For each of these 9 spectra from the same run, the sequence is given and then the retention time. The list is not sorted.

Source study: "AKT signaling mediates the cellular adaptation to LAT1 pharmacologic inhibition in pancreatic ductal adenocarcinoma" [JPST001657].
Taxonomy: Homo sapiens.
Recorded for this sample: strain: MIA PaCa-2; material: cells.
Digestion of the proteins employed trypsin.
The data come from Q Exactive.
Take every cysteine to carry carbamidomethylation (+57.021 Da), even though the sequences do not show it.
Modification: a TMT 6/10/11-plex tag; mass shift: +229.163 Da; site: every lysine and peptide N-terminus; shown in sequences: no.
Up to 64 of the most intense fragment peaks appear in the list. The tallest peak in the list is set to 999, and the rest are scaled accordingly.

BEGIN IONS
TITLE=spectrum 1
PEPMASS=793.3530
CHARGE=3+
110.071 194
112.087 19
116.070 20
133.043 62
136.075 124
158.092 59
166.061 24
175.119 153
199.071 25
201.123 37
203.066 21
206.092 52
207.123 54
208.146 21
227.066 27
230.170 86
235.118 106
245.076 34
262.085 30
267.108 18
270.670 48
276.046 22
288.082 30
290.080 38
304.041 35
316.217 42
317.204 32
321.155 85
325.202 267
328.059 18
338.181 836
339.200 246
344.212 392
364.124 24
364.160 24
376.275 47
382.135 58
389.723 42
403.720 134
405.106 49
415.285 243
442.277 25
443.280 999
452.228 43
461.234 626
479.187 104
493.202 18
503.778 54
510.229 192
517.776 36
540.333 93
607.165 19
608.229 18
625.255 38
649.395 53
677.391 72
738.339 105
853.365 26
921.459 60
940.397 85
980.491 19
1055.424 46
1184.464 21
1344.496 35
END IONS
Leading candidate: NVPHEDICEDSDIDGDYR
Reliability: 99%
Explained peaks: [(110.071, "immonium H"), (112.087, "immonium R-NH3"), (133.043, "immonium C(cam)"), (136.075, "immonium Y"), (158.092, "y1-NH3+"), (175.119, "y1+"), (203.066, "DS internal"), (207.123, "PH-CO internal"), (227.066, "ED-H2O internal"), (230.170, "tag ion"), (235.118, "PH internal"), (245.076, "ED internal"), (262.085, "CE-CO internal"), (267.108, "HE internal"), (288.082, "DGD internal"), (290.080, "CE internal"), (316.217, "a1+"), (321.155, "y2-NH3+"), (338.181, "y2+"), (339.200, "b4++"), (344.212, "b1+"), (364.124, "HED-H2O internal"), (364.160, "PHE internal"), (382.135, "HED internal"), (403.720, "b5++"), (405.106, "CED internal"), (415.285, "a2+"), (443.280, "b2+"), (452.228, "b6-H2O++"), (461.234, "b6++"), (479.187, "PHED internal"), (493.202, "y4-NH3+"), (510.229, "y4+"), (517.776, "b7++"), (540.333, "b3+"), (608.229, "y5-NH3+"), (625.255, "y5+"), (649.395, "a4+"), (677.391, "b4+"), (738.339, "y6+"), (853.365, "y7+"), (921.459, "b6+"), (940.397, "y8+"), (1055.424, "y9+"), (1184.464, "y10+"), (1344.496, "y11+")]
Retention time: 79.7 min

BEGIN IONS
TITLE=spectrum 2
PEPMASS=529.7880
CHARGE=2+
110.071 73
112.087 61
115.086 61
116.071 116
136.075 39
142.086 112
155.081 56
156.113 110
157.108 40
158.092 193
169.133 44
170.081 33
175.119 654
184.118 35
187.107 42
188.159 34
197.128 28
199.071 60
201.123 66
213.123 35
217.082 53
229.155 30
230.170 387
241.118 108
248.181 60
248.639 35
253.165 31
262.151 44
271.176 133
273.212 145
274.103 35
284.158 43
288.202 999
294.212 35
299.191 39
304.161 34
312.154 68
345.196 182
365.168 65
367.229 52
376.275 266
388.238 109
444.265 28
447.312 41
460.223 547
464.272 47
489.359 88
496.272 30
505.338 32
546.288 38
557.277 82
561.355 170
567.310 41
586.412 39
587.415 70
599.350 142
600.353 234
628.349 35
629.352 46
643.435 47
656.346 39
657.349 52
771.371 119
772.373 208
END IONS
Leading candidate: DDPVDLR
Reliability: 98%
Explained peaks: [(112.087, "immonium R-NH3"), (157.108, "y1-H2O+"), (158.092, "y1-NH3+"), (169.133, "PV-CO internal"), (175.119, "y1+"), (197.128, "PV internal"), (230.170, "tag ion"), (271.176, "y2-NH3+"), (288.202, "y2+"), (312.154, "DPV internal"), (345.196, "b1+"), (460.223, "b2+"), (557.277, "b3+"), (599.350, "y5+"), (628.349, "a4+"), (656.346, "b4+"), (771.371, "b5+")]
Retention time: 65.5 min

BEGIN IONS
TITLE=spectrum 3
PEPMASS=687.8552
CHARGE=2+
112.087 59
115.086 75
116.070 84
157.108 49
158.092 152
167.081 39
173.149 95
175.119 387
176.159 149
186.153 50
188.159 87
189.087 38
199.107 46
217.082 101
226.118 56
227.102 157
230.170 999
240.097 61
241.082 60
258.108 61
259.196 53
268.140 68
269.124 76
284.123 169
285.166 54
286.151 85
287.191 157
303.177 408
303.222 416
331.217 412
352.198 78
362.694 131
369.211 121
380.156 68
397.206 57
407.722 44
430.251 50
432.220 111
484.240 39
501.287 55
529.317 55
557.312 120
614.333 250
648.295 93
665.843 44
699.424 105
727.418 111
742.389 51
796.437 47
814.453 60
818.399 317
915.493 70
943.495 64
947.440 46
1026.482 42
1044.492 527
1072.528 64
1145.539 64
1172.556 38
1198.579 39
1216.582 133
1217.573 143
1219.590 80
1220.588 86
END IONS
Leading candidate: TPEGISEEQR
Reliability: 99%
Explained peaks: [(112.087, "immonium R-NH3"), (157.108, "y1-H2O+"), (158.092, "y1-NH3+"), (175.119, "y1+"), (189.087, "SE-CO internal"), (199.107, "PE-CO internal"), (217.082, "SE internal"), (227.102, "PE internal"), (230.170, "tag ion"), (240.097, "EQ-H2O internal"), (258.108, "EQ internal"), (284.123, "PEG internal"), (285.166, "y2-H2O+"), (286.151, "y2-NH3+"), (303.177, "y2+"), (303.222, "a1+"), (331.217, "b1+"), (397.206, "PEGI internal"), (432.220, "y3+"), (484.240, "PEGIS internal"), (529.317, "a3+"), (557.312, "b3+"), (614.333, "b4+"), (648.295, "y5+"), (699.424, "a5+"), (727.418, "b5+"), (796.437, "b6-H2O+"), (814.453, "b6+"), (818.399, "y7+"), (915.493, "a7+"), (943.495, "b7+"), (947.440, "y8+"), (1026.482, "y9-H2O+"), (1044.492, "y9+"), (1072.528, "b8+")]
Retention time: 54.2 min

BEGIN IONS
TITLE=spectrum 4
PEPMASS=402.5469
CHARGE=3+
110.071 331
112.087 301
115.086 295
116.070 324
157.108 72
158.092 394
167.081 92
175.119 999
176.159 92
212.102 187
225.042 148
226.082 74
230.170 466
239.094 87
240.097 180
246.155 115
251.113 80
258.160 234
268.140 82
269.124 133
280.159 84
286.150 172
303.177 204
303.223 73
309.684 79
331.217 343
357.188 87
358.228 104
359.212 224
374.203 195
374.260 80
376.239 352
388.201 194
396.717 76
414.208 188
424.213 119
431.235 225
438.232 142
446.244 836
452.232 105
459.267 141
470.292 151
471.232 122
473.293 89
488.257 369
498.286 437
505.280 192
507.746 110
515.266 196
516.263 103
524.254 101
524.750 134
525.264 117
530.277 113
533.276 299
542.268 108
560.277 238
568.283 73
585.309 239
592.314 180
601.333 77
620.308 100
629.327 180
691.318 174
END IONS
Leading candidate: ERMEQQR
Reliability: 99%
Explained peaks: [(112.087, "immonium R-NH3"), (157.108, "y1-H2O+"), (158.092, "y1-NH3+"), (175.119, "y1+"), (230.170, "tag ion"), (258.160, "b2++"), (286.150, "y2-NH3+"), (303.177, "y2+"), (331.217, "a1+"), (359.212, "b1+"), (388.201, "b4++"), (414.208, "y3-NH3+"), (424.213, "y6++"), (431.235, "y3+"), (452.232, "b5++"), (498.286, "b2-NH3+"), (507.746, "b6-NH3++"), (516.263, "b6++"), (542.268, "y4-H2O+"), (560.277, "y4+"), (629.327, "b3-NH3+"), (691.318, "y5+")]
Retention time: 30.4 min

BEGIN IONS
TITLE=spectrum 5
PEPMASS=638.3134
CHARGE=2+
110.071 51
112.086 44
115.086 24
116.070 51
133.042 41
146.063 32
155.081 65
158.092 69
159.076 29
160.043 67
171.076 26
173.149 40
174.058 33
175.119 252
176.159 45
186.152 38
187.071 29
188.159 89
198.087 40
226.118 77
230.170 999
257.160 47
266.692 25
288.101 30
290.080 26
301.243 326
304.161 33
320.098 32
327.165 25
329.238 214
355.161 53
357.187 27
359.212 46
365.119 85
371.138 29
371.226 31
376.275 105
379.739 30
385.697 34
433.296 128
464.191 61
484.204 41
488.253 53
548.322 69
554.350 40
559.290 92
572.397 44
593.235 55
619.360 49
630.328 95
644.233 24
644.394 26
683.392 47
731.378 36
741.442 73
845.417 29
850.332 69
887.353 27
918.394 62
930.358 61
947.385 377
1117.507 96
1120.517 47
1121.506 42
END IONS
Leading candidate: VPGAEECER
Reliability: 99%
Explained peaks: [(112.086, "immonium R-NH3"), (133.042, "immonium C(cam)"), (158.092, "y1-NH3+"), (175.119, "y1+"), (226.118, "PGA internal"), (230.170, "tag ion"), (301.243, "a1+"), (304.161, "y2+"), (329.238, "b1+"), (355.161, "PGAE internal"), (464.191, "y3+"), (484.204, "PGAEE internal"), (554.350, "b4+"), (593.235, "y4+"), (644.233, "PGAEEC internal"), (683.392, "b5+"), (850.332, "y7+"), (930.358, "y8-NH3+"), (947.385, "y8+")]
Retention time: 52.4 min

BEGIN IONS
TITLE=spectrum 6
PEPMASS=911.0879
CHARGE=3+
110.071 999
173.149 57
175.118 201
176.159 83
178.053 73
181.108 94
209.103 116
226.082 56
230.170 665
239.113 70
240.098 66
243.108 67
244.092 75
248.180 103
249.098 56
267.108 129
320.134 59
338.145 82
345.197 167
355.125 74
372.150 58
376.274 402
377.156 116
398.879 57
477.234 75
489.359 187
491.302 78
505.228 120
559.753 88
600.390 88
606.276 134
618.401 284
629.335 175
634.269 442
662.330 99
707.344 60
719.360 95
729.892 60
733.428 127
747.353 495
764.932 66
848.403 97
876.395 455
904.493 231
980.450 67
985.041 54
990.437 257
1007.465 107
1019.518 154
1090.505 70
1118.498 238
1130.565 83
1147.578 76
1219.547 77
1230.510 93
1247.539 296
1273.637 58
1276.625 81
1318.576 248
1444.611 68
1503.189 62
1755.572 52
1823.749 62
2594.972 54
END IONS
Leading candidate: DCELENQEAHEQDGNDELK
Reliability: 99%
Explained peaks: [(110.071, "immonium H"), (181.108, "AH-CO internal"), (209.103, "AH internal"), (226.082, "EN-H2O internal"), (230.170, "tag ion"), (239.113, "HE-CO internal"), (243.108, "NQ internal"), (244.092, "EN internal"), (249.098, "HE-H2O internal"), (267.108, "HE internal"), (320.134, "EAH-H2O internal"), (338.145, "EAH internal"), (345.197, "b1+"), (372.150, "ENQ internal"), (376.274, "y1+"), (477.234, "a2+"), (489.359, "y2+"), (505.228, "b2+"), (600.390, "y3-H2O+"), (606.276, "a3+"), (618.401, "y3+"), (634.269, "b3+"), (707.344, "y10++"), (719.360, "a4+"), (733.428, "y4+"), (747.353, "b4+"), (848.403, "a5+"), (876.395, "b5+"), (904.493, "y6+"), (990.437, "b6+"), (1019.518, "y7+"), (1090.505, "a7+"), (1118.498, "b7+"), (1147.578, "y8+"), (1219.547, "a8+"), (1230.510, "b8-NH3+"), (1247.539, "b8+"), (1276.625, "y9+"), (1318.576, "b9+")]
Retention time: 74.8 min

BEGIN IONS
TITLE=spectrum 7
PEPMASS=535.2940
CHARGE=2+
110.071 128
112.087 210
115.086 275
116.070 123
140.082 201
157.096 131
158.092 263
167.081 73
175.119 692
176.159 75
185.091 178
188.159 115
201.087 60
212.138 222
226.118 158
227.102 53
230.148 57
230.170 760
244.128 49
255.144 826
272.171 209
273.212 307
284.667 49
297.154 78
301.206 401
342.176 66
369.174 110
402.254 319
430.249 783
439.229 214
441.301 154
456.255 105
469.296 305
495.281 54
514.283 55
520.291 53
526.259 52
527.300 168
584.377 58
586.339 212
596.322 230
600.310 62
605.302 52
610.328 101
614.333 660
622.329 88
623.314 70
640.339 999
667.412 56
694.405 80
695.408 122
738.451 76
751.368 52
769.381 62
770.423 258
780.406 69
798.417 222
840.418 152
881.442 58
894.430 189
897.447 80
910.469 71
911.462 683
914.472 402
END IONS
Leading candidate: AEPSPSPR
Reliability: 99%
Explained peaks: [(112.087, "immonium R-NH3"), (157.096, "PS-CO internal"), (158.092, "y1-NH3+"), (167.081, "PS-H2O internal"), (175.119, "y1+"), (185.091, "PS internal"), (227.102, "EP internal"), (230.170, "tag ion"), (255.144, "y2-NH3+"), (272.171, "y2+"), (273.212, "a1+"), (301.206, "b1+"), (342.176, "y3-NH3+"), (369.174, "PSPS internal"), (402.254, "a2+"), (430.249, "b2+"), (439.229, "y4-NH3+"), (456.255, "y4+"), (526.259, "y5-NH3+"), (527.300, "b3+"), (586.339, "a4+"), (596.322, "b4-H2O+"), (614.333, "b4+"), (622.329, "y6-H2O+"), (623.314, "y6-NH3+"), (640.339, "y6+"), (751.368, "y7-H2O+"), (769.381, "y7+"), (770.423, "a6+"), (780.406, "b6-H2O+"), (798.417, "b6+")]
Retention time: 38.4 min

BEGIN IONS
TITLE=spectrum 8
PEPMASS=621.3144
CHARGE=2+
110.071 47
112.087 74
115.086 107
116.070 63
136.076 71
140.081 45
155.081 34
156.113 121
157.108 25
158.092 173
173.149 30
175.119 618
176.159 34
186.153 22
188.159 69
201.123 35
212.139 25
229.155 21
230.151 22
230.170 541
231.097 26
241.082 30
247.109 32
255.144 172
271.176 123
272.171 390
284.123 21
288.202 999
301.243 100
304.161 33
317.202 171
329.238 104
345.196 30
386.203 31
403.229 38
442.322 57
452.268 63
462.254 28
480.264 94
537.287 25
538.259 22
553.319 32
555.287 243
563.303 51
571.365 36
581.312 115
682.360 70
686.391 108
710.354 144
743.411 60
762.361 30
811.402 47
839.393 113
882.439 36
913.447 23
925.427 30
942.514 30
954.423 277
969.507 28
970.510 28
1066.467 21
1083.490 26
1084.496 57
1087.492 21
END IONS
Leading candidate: SYTEEDLR
Reliability: 99%
Explained peaks: [(112.087, "immonium R-NH3"), (136.076, "immonium Y"), (157.108, "y1-H2O+"), (158.092, "y1-NH3+"), (175.119, "y1+"), (230.170, "tag ion"), (231.097, "TE internal"), (271.176, "y2-NH3+"), (288.202, "y2+"), (317.202, "b1+"), (386.203, "y3-NH3+"), (403.229, "y3+"), (452.268, "a2+"), (462.254, "b2-H2O+"), (480.264, "b2+"), (553.319, "a3+"), (563.303, "b3-H2O+"), (581.312, "b3+"), (682.360, "a4+"), (710.354, "b4+"), (762.361, "y6+"), (811.402, "a5+"), (839.393, "b5+"), (925.427, "y7+"), (954.423, "b6+")]
Retention time: 63.2 min

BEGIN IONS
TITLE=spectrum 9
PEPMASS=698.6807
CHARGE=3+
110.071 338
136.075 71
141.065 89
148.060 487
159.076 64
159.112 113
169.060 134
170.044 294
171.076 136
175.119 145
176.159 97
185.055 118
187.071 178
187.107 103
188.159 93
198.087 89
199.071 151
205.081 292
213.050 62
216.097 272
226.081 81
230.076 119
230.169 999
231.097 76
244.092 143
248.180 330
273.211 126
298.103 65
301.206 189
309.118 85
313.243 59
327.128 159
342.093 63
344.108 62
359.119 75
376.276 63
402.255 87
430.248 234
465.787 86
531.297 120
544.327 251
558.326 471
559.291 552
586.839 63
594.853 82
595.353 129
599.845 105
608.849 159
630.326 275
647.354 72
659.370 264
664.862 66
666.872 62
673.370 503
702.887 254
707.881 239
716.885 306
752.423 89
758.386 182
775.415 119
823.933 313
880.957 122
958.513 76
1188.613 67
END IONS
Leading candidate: AEEAQKTESVDNEGE
Reliability: 99%
Explained peaks: [(148.060, "y1+"), (159.112, "SV-CO internal"), (187.071, "y2-H2O+"), (187.107, "SV internal"), (205.081, "y2+"), (216.097, "NE-CO internal"), (226.081, "NE-H2O internal"), (230.076, "DN internal"), (230.169, "tag ion"), (231.097, "TE internal"), (244.092, "NE internal"), (273.211, "a1+"), (301.206, "b1+"), (359.119, "DNE internal"), (402.255, "a2+"), (430.248, "b2+"), (531.297, "a3+"), (558.326, "b6++"), (559.291, "b3+"), (599.845, "b7-H2O++"), (608.849, "b7++"), (630.326, "b4+"), (664.862, "b8-NH3++"), (673.370, "b8++"), (707.881, "b9-H2O++"), (716.885, "b9++"), (758.386, "b5+"), (823.933, "b11++"), (880.957, "b12++")]
Retention time: 61.8 min